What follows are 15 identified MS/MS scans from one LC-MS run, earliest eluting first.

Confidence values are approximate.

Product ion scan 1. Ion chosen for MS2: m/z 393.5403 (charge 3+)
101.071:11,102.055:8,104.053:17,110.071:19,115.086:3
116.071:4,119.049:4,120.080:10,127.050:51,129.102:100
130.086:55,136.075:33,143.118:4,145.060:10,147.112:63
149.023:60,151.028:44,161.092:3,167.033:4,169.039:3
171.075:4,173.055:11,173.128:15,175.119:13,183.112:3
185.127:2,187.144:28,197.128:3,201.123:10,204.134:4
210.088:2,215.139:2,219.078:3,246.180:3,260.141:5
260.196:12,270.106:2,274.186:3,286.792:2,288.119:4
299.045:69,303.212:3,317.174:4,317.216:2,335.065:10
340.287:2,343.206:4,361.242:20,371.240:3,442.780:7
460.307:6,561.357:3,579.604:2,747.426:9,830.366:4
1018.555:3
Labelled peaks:
mz,ion
147.11,y1
260.20,y2
361.24,y3
460.31,y4
561.36,y5
747.43,y7
173.06,b2
129.10,y1-H2O
130.09,y1-NH3
145.06,a2
270.11,GET-H2O internal
288.12,GET internal
102.06,immonium E
104.05,immonium M
Best candidate: GDMKGETVTIK
Probability correct: 0.99
Next best: n/a
Modified residues: none
Formula: C49H87N13O18S
Precursor mass error: -1.9 ppm
Intensity explained: 40%
Cleavages seen: 7 of 10
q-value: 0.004
Source protein: Maltodextrin-binding protein (HMPREF9195_02129, A0AA87NKD9)
Precursor neutral mass: 1177.599 Da

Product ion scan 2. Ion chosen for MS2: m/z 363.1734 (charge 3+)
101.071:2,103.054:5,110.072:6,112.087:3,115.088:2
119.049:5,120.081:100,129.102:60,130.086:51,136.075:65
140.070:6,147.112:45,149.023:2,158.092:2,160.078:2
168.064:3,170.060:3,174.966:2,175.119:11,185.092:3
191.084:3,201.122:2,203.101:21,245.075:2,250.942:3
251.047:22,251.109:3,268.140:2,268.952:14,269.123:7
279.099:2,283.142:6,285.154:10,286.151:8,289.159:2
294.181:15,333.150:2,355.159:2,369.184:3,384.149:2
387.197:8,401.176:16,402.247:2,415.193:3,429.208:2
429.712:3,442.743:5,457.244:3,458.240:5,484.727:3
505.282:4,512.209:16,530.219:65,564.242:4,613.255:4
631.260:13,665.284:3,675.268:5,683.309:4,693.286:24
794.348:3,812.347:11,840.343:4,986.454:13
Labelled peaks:
mz,ion
147.11,y1
294.18,y2
457.24,y3
429.21,y6++
986.45,y7
387.20,b3
631.26,b5
129.10,y1-H2O
130.09,y1-NH3
484.73,y7-H2O++
369.18,b3-H2O
613.26,b5-H2O
203.10,a2
245.08,ED internal
268.14,ER-H2O internal
279.10,DY internal
286.15,ER internal
401.18,RED internal
415.19,ERE internal
530.22,ERED internal
564.24,REDY internal
112.09,immonium R-NH3
120.08,immonium F
136.08,immonium Y
Best candidate: TEREDYFK
Probability correct: 0.99
Next best: n/a
Modified residues: none
Formula: C48H70N12O17
Precursor mass error: +0.2 ppm
Intensity explained: 70%
Cleavages seen: 6 of 7
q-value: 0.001
Source protein: Oligopeptidase F (HMPREF9195_00828, A0AA87NN43)
Precursor neutral mass: 1086.498 Da

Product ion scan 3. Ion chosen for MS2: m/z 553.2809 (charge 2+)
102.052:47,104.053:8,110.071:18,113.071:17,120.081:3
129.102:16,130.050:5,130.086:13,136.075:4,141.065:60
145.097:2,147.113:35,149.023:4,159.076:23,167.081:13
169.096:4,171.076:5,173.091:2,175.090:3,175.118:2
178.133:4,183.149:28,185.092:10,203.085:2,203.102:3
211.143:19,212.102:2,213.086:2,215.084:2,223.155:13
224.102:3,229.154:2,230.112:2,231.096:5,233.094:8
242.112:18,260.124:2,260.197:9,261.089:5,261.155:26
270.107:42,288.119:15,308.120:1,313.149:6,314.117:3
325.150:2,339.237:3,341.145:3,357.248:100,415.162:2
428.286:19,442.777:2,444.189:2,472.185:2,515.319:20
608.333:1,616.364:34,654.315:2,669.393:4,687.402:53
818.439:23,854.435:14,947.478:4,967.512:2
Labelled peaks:
mz,ion
147.11,y1
260.20,y2
357.25,y3
428.29,y4
515.32,y5
616.36,y6
687.40,y7
818.44,y8
947.48,y9
159.08,b2
288.12,b3
129.10,y1-H2O
130.09,y1-NH3
339.24,y3-H2O
669.39,y7-H2O
141.07,b2-H2O
270.11,b3-H2O
472.19,b5-H2O
260.12,a3
145.10,AT-CO internal
169.10,AP internal
173.09,AT internal
175.09,MA-CO internal
183.15,PI-CO internal
203.09,MA internal
203.10,TE-CO internal
211.14,PI internal
213.09,TE-H2O internal
231.10,TE internal
233.09,EM-CO internal
261.09,EM internal
104.05,immonium M
Best candidate: GTEMATSAPIK
Probability correct: 0.99
Next best: n/a
Modified residues: none
Formula: C46H80N12O17S
Precursor mass error: -1.1 ppm
Intensity explained: 70%
Cleavages seen: 9 of 10
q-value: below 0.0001
Source protein: FecR protein domain-containing protein (HMPREF9195_01861, A0AA87TEE5)
Precursor neutral mass: 1104.547 Da

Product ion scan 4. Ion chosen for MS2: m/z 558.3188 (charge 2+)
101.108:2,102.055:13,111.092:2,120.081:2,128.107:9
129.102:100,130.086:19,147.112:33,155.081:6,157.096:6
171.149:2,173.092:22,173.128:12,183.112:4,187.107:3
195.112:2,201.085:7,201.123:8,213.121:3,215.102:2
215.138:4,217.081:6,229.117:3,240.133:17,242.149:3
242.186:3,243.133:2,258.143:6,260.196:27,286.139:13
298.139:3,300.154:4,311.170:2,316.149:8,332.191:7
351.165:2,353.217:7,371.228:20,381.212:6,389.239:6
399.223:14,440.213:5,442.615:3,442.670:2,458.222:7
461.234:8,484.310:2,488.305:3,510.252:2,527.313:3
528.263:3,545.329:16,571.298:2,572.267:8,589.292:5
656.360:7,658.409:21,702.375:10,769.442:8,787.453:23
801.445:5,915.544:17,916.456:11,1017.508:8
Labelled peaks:
mz,ion
147.11,y1
260.20,y2
389.24,y3
488.31,y4
545.33,y5
658.41,y6
787.45,y7
915.54,y8
201.09,b2
458.22,b4
571.30,b5
129.10,y1-H2O
130.09,y1-NH3
242.19,y2-H2O
371.23,y3-H2O
527.31,y5-H2O
769.44,y7-H2O
311.17,b3-H2O
440.21,b4-H2O
173.09,a2
286.14,GVE internal
300.15,ELG internal
399.22,ELGV internal
101.11,immonium K
102.06,immonium E
Best candidate: AEKELGVEIK
Probability correct: 0.99
Next best: n/a
Modified residues: none
Formula: C49H86N12O17
Precursor mass error: -0.3 ppm
Intensity explained: 65%
Cleavages seen: 8 of 9
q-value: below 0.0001
Precursor neutral mass: 1114.623 Da
Probable second peptide in the scan: VTDVLQEGQK, 2+, precursor 558.80. Ions: b2 201.12, b3 316.15, y3 332.19, y4 461.23, y5 589.29, b6 656.36, y6 702.38, y7 801.45, y9 1017.51

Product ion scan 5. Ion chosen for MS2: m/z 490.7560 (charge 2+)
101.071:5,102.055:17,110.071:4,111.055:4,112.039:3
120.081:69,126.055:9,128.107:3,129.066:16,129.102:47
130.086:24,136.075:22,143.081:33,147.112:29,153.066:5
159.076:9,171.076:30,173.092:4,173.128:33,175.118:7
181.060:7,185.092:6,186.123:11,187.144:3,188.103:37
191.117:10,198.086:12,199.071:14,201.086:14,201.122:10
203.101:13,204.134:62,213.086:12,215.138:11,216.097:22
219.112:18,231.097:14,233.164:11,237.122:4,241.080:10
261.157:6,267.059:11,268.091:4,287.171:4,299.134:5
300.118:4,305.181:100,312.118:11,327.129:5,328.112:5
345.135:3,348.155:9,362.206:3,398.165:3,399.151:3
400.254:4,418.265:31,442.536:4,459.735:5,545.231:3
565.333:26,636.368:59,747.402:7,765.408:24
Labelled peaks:
mz,ion
147.11,y1
204.13,y2
305.18,y3
418.27,y4
565.33,y5
636.37,y6
765.41,y7
216.10,b2
345.14,b3
129.10,y1-H2O
130.09,y1-NH3
186.12,y2-H2O
287.17,y3-H2O
400.25,y4-H2O
201.12,y4-NH3++
747.40,y7-H2O
198.09,b2-H2O
199.07,b2-NH3
327.13,b3-H2O
328.11,b3-NH3
398.17,b4-H2O
399.15,b4-NH3
545.23,b5-H2O
188.10,a2
159.08,TG internal
173.09,EA-CO internal
187.14,LT-CO internal
191.12,AF-CO internal
201.09,EA internal
203.10,TE-CO internal
213.09,TE-H2O internal
215.14,LT internal
219.11,AF internal
231.10,TE internal
233.16,FL-CO internal
261.16,FL internal
348.16,EAF internal
362.21,FLT internal
102.06,immonium E
120.08,immonium F
Best candidate: NTEAFLTGK
Probability correct: 0.99
Next best: n/a
Modified residues: none
Formula: C43H69N11O15
Precursor mass error: -0.0 ppm
Intensity explained: 76%
Cleavages seen: 7 of 8
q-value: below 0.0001
Source protein: FAD-binding PCMH-type domain-containing protein (HMPREF9195_01261, A0AA87NS94)
Precursor neutral mass: 979.497 Da

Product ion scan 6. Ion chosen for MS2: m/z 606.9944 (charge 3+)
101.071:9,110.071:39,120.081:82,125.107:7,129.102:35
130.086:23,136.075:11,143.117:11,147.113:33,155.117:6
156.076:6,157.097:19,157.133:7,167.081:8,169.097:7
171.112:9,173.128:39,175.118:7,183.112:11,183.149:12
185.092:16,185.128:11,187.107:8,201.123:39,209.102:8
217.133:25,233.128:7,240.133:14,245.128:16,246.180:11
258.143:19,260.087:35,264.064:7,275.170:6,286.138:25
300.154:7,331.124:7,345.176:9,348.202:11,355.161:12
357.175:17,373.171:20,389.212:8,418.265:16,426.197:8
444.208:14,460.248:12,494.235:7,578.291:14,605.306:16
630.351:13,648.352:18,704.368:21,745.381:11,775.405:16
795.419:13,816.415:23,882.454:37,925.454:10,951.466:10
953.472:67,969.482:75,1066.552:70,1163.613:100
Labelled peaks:
mz,ion
147.11,y1
275.17,y2
389.21,y3
460.25,y4
630.35,y6
745.38,y7
816.42,y8
953.47,y9
1066.55,y10
1163.61,y11
201.12,b2
258.14,b3
373.17,b4
129.10,y1-H2O
130.09,y1-NH3
183.11,b2-H2O
240.13,b3-H2O
355.16,b4-H2O
173.13,a2
345.18,a4
143.12,AV-CO internal
157.13,IA-CO internal
171.11,AV internal
185.13,IA internal
209.10,HA internal
260.09,SGD internal
286.14,GDI internal
300.15,DIA internal
348.20,PLH internal
357.18,GDIA internal
101.07,immonium Q
110.07,immonium H
Best candidate: LSGDIAVPLHADAVANQK
Probability correct: 0.98
Next best: n/a
Modified residues: none
Formula: C79H131N23O26
Precursor mass error: -1.2 ppm
Intensity explained: 58%
Cleavages seen: 13 of 17
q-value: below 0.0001
Source protein: diguanylate cyclase (HMPREF9195_00133, A0AA87THM2)
Precursor neutral mass: 1817.961 Da
Probable second peptide in the scan: FPSSFTETAVK, 2+, precursor 607.31. Ions: b2 245.13, y2 246.18, y4 418.27, y6 648.35, y7 795.42, y8 882.45, y9 969.48

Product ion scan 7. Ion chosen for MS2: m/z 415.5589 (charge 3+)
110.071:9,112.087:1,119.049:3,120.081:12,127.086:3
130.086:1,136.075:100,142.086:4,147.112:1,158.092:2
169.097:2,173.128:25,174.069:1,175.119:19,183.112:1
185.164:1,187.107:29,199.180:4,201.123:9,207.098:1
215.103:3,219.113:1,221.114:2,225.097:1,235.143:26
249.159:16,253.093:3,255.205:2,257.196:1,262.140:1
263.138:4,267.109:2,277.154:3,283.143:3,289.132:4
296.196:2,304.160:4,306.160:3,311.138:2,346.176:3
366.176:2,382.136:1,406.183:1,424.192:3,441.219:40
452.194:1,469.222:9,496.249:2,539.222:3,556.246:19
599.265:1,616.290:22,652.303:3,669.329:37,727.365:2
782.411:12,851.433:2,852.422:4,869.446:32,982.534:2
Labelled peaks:
mz,ion
175.12,y1
304.16,y2
441.22,y3
221.11,y3++
556.25,y4
669.33,y5
782.41,y6
869.45,y7
982.53,y8
263.14,b2
158.09,y1-NH3
424.19,y3-NH3
539.22,y4-NH3
652.30,y5-NH3
851.43,y7-H2O
852.42,y7-NH3
235.14,a2
173.13,LS-CO internal
183.11,LS-H2O internal
201.12,LS internal
225.10,DH-CO internal
249.16,YL-CO internal
253.09,DH internal
267.11,HE internal
277.15,YL internal
366.18,LDH internal
382.14,DHE internal
110.07,immonium H
112.09,immonium R-NH3
136.08,immonium Y
Best candidate: VYLSILDHER
Probability correct: 0.99
Next best: n/a
Modified residues: none
Formula: C56H89N15O17
Precursor mass error: -1.0 ppm
Intensity explained: 75%
Cleavages seen: 8 of 9
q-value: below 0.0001
Source protein: CTP synthase (pyrG, A0AA87NRH1)
Precursor neutral mass: 1243.655 Da

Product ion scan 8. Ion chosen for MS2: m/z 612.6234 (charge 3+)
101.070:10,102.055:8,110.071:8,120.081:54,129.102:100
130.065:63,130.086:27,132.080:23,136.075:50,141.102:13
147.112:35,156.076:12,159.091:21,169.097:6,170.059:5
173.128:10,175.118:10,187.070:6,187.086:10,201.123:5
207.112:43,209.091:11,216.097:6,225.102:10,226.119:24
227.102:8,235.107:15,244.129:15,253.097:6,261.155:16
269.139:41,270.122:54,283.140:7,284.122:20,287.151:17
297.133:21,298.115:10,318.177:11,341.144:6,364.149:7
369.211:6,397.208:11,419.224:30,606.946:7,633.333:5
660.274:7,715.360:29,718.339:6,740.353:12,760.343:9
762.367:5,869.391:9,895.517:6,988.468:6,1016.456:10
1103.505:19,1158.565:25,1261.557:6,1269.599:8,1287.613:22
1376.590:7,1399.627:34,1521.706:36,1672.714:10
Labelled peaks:
mz,ion
147.11,y1
261.16,y2
318.18,y3
419.22,y4
760.34,y7
1158.57,y10
1287.61,y11
1521.71,y13
129.10,y1-H2O
130.09,y1-NH3
244.13,y2-NH3
1269.60,y11-H2O
297.13,b2-H2O
298.12,b2-NH3
660.27,b5-H2O
1399.63,b11-H2O
1672.71,b14-NH3
101.07,a1
287.15,a2
606.95,p-NH3+++
364.15,SFE internal
102.06,immonium E
120.08,immonium F
159.09,immonium W
Best candidate: QWSFEIREPEDTGNK
Probability correct: 0.99
Next best: n/a
Modified residues: none
Formula: C80H118N22O28
Precursor mass error: -0.1 ppm
Intensity explained: 47%
Cleavages seen: 8 of 14
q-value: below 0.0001
Source protein: OmpA-like domain-containing protein (HMPREF9195_00885, A0AA87NSX2)
Precursor neutral mass: 1834.848 Da

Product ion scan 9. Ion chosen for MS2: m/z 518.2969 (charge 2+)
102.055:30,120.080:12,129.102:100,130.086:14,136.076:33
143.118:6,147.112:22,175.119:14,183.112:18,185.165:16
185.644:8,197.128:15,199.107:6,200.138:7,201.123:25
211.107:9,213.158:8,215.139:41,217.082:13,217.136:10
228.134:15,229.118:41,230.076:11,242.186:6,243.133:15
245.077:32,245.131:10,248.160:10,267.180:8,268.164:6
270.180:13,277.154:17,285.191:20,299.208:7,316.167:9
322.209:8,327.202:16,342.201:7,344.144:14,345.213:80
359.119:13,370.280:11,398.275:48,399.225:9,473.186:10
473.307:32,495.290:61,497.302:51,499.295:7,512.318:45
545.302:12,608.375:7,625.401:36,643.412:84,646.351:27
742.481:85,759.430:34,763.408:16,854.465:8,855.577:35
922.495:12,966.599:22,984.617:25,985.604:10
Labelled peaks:
mz,ion
175.12,y1
545.30,y5
646.35,y6
759.43,y7
922.50,y8
277.15,b2
136.08,immonium Y
Best candidate: LYITALADR
Probability correct: 0.90
Next best: n/a
Modified residues: none
Formula: C47H78N12O14
Precursor mass error: +3.1 ppm
Intensity explained: 10%
Cleavages seen: 5 of 8
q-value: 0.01
Source protein: ATP-grasp domain-containing protein (HMPREF9195_02107, A0AA87TFT6)
Precursor neutral mass: 1034.579 Da

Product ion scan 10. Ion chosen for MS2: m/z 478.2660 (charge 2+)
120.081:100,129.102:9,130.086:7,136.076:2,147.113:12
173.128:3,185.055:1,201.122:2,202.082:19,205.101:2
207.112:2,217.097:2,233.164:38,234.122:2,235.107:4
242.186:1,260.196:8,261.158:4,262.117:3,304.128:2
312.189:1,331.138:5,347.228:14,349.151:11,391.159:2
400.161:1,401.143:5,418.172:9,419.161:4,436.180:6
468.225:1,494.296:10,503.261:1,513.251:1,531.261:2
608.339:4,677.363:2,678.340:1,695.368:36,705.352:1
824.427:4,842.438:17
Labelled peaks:
mz,ion
147.11,y1
260.20,y2
347.23,y3
494.30,y4
608.34,y5
695.37,y6
842.44,y7
261.16,b2
129.10,y1-H2O
130.09,y1-NH3
242.19,y2-H2O
677.36,y6-H2O
678.34,y6-NH3
824.43,y7-H2O
233.16,a2
173.13,SL-CO internal
201.12,SL internal
202.08,SN internal
207.11,FS-CO internal
217.10,FS-H2O internal
234.12,NF-CO internal
235.11,FS internal
262.12,NF internal
331.14,FSN-H2O internal
349.15,FSN internal
436.18,SNFS internal
120.08,immonium F
Best candidate: LFSNFSLK
Probability correct: 0.99
Next best: n/a
Modified residues: none
Formula: C46H70N10O12
Precursor mass error: -0.0 ppm
Intensity explained: 90%
Cleavages seen: 7 of 7
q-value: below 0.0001
Source protein: Amino acid carrier protein (HMPREF9195_00953, A0AA87TF55)
Precursor neutral mass: 954.517 Da

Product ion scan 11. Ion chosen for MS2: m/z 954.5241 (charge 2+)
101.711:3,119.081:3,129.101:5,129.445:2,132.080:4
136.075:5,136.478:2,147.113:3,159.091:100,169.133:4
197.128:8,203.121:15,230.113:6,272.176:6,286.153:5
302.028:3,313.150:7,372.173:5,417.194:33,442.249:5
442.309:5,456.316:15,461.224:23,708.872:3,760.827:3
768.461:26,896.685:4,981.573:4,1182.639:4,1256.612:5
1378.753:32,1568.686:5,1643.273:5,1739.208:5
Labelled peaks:
mz,ion
147.11,y1
456.32,y4
768.46,y7
1182.64,y12
1378.75,y14
417.19,b3
129.10,y1-H2O
203.12,a2
169.13,PV-CO internal
197.13,PV internal
230.11,TQ internal
286.15,VW internal
313.15,PNT internal
159.09,immonium W
Best candidate: MVWIPVTQGGAPNTPLVK
Probability correct: 0.90
Next best: n/a
Modified residues: none
Formula: C88H142N22O23S
Precursor mass error: -0.1 ppm
Intensity explained: 72%
Cleavages seen: 6 of 17
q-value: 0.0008
Source protein: Ion-translocating oxidoreductase complex subunit C (rnfC, A0AA87NSQ2)
Precursor neutral mass: 1907.034 Da

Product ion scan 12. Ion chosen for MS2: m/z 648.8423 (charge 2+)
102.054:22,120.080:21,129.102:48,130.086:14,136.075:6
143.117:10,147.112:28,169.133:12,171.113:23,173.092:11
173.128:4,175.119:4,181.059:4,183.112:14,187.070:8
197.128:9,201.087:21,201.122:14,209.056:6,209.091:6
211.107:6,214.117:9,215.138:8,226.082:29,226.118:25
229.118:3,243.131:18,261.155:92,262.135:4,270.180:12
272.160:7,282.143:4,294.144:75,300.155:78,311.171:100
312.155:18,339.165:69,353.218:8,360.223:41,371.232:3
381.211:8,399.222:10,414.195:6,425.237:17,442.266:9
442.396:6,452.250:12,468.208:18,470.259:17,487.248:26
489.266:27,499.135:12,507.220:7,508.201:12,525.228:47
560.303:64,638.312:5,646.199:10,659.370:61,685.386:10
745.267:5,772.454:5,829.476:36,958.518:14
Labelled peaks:
mz,ion
147.11,y1
261.16,y2
360.22,y3
489.27,y4
560.30,y5
659.37,y6
772.45,y7
829.48,y8
958.52,y9
226.08,b2
339.17,b3
468.21,b4
525.23,b5
638.31,b6
129.10,y1-H2O
130.09,y1-NH3
209.06,b2-NH3
507.22,b5-H2O
508.20,b5-NH3
311.17,a3
143.12,GL-CO internal
171.11,GL internal
173.09,AE-CO internal
187.07,EG internal
201.09,AE internal
201.12,EV-CO internal
211.11,EV-H2O internal
214.12,VN internal
215.14,IE-CO internal
229.12,EV internal
243.13,IE internal
270.18,GLV internal
282.14,IEG-H2O internal
300.16,IEG internal
399.22,EGLV internal
414.20,NIEG internal
102.05,immonium E
Best candidate: (-17.03)-QNIEGLVAEVNK
Probability correct: 0.99
Next best: n/a
Modified residues: cyclisation to pyroglutamate on the N-terminus
Formula: C56H93N15O20
Precursor mass error: -1.6 ppm
Intensity explained: 74%
Cleavages seen: 10 of 11
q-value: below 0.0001
Source protein: Methyl-accepting chemotaxis protein (HMPREF9195_00325, A0AA87NN47)
Precursor neutral mass: 1295.670 Da

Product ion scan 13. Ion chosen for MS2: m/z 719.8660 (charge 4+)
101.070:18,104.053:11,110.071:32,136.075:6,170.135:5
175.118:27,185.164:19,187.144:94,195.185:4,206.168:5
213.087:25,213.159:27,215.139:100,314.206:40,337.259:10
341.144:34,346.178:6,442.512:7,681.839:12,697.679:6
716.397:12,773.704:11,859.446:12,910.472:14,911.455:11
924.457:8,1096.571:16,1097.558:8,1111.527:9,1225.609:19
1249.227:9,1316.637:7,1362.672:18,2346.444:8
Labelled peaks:
mz,ion
175.12,y1
716.40,y6
910.47,y8
1096.57,y10
1225.61,y11
1362.67,y12
681.84,y12++
1111.53,y19++
773.70,y20+++
215.14,b2
314.21,b3
187.14,a2
185.16,LV-CO internal
213.09,PD internal
213.16,LV internal
341.14,PDQ internal
101.07,immonium Q
104.05,immonium M
110.07,immonium H
Best candidate: TLVLMPDQMMLQIHESVGHALEIDR
Probability correct: 0.90
Next best: n/a
Modified residues: none
Formula: C124H206N34O38S3
Precursor mass error: -1.6 ppm
Intensity explained: 83%
Cleavages seen: 10 of 24
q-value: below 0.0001
Source protein: Zn-dependent protease (HMPREF9195_00437, A0AA87NUG7)
Precursor neutral mass: 2875.435 Da

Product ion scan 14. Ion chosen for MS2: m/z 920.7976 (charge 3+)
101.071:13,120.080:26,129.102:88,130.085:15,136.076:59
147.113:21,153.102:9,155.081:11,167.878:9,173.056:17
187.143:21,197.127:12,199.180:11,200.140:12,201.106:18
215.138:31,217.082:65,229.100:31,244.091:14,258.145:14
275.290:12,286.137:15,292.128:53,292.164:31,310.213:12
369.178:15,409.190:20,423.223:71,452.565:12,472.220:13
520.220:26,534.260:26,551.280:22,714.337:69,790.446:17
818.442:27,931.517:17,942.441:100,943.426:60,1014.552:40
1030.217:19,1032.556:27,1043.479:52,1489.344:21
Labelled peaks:
mz,ion
147.11,y1
423.22,y3
551.28,y4
714.34,y5
942.44,y7
1043.48,y8
292.16,b2
818.44,b7
931.52,b8
1032.56,b9
129.10,y1-H2O
130.09,y1-NH3
258.15,y2-H2O
534.26,y4-NH3
1014.55,b9-H2O
790.45,a7
173.06,DG internal
187.14,LT-CO internal
197.13,LT-H2O internal
201.11,PM-CO internal
215.14,LT internal
217.08,TD internal
229.10,PM internal
244.09,DGA internal
286.14,LDG internal
292.13,YQ internal
520.22,PMYQ internal
101.07,immonium Q
120.08,immonium F
136.08,immonium Y
Best candidate: YKIEGNILTLLDGATDTPMYQFEK
Probability correct: 0.90
Next best: n/a
Modified residues: none
Formula: C125H194N28O40S
Precursor mass error: -0.7 ppm
Intensity explained: 81%
Cleavages seen: 10 of 23
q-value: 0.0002
Source protein: DUF5640 domain-containing protein (HMPREF9195_00662, A0AA87TFX7)
Precursor neutral mass: 2759.371 Da

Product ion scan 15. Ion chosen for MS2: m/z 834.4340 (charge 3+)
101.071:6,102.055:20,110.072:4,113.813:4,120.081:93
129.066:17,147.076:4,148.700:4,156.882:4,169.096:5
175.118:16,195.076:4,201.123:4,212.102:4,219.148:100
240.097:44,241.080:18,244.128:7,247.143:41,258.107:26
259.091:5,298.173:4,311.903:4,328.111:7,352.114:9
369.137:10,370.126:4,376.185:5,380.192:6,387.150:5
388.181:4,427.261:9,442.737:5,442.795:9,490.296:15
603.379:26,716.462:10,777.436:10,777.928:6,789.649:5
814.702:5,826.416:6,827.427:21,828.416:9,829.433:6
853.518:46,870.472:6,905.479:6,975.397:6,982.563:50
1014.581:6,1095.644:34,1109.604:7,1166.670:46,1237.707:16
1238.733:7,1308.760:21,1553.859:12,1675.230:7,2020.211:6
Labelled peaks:
mz,ion
175.12,y1
490.30,y4
603.38,y5
716.46,y6
853.52,y7
427.26,y7++
982.56,y8
1095.64,y9
1166.67,y10
1237.71,y11
1308.76,y12
1553.86,y15
777.44,y15++
870.47,y17++
247.14,b2
376.19,b3
219.15,a2
828.42,p-H2O+++
240.10,EQ-H2O internal
241.08,EE-H2O internal
244.13,VSG internal
258.11,EQ internal
259.09,EE internal
369.14,EQE-H2O internal
380.19,IEH internal
387.15,EQE internal
101.07,immonium Q
102.06,immonium E
110.07,immonium H
120.08,immonium F
Best candidate: FVEQEESVSGTAAAIEHIITTLR
Probability correct: 0.99
Next best: n/a
Modified residues: none
Formula: C109H177N29O38
Precursor mass error: -0.3 ppm
Intensity explained: 79%
Cleavages seen: 14 of 22
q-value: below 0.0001
Source protein: Methyl-accepting chemotaxis protein (HMPREF9195_02352, A0AA87TDW5)
Precursor neutral mass: 2500.280 Da

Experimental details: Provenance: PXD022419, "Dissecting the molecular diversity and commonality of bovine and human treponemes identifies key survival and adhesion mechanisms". Recorded for this sample: material: cell pellet. Peptides were produced with trypsin as the protease. Measured on Q Exactive.